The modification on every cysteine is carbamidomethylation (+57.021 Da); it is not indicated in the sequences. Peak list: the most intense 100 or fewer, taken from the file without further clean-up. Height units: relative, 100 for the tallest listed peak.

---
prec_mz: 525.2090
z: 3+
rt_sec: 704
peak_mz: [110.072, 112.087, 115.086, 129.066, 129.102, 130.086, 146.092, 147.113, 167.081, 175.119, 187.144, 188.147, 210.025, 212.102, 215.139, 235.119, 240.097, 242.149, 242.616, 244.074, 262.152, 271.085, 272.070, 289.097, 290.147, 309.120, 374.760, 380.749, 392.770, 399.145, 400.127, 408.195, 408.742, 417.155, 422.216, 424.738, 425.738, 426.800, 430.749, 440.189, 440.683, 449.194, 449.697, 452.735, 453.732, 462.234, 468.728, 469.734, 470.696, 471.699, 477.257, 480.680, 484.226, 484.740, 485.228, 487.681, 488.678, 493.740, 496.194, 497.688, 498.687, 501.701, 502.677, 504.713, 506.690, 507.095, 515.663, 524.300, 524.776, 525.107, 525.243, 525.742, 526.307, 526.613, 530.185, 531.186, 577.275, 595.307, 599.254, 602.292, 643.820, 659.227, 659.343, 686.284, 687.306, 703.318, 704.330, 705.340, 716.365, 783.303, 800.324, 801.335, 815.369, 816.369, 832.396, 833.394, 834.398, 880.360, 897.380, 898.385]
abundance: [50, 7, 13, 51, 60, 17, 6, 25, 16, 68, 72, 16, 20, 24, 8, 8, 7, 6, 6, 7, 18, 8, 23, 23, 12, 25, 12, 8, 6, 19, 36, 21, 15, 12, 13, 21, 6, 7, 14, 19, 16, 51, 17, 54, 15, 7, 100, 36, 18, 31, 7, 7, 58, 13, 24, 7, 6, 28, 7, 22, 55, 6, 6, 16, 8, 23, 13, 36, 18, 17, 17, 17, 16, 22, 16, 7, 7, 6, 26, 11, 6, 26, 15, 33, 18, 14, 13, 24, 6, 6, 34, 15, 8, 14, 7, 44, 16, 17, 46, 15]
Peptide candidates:
1. QCQMEPNSDGHDR | 99%
Mods: only the fixed ones
Chemical formula: C59H92N22O25S2
Calculated mass: 1572.6045 Da
Error: +0.4 ppm
Explained intensity: 34%
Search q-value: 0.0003
From protein: tRNA methyltransferase 10 homolog A (TRMT10A, Q8TBZ6)
Residues: 77-89
Measured neutral mass: 1572.605 Da
Explained peaks: 110.072 -> immonium H, 112.087 -> immonium R-NH3, 175.119 -> y1, 242.616 -> y4++, 271.085 -> b2-H2O, 272.070 -> b2-NH3, 289.097 -> b2, 290.147 -> y2, 399.145 -> b3-H2O, 400.127 -> b3-NH3, 417.155 -> b3, 440.189 -> y8-H2O++, 440.683 -> y8-NH3++, 449.194 -> y8++, 449.697 -> y8++ M+1, 484.226 -> y4, 485.228 -> y4 M+1, 504.713 -> y9-H2O++, 530.185 -> b4-H2O, 531.186 -> b4-H2O M+1, 599.254 -> y5, 659.227 -> b5-H2O, 686.284 -> y6, 783.303 -> y7-NH3, 800.324 -> y7, 801.335 -> y7 M+1, 880.360 -> y8-NH3, 897.380 -> y8, 898.385 -> y8 M+1

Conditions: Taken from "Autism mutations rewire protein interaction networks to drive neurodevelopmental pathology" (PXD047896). The material is from Homo sapiens. Experimental condition: method: Orbitrap Fusion Lumos, label-free. Enzyme used for proteolysis: trypsin. Fragmented using HCD.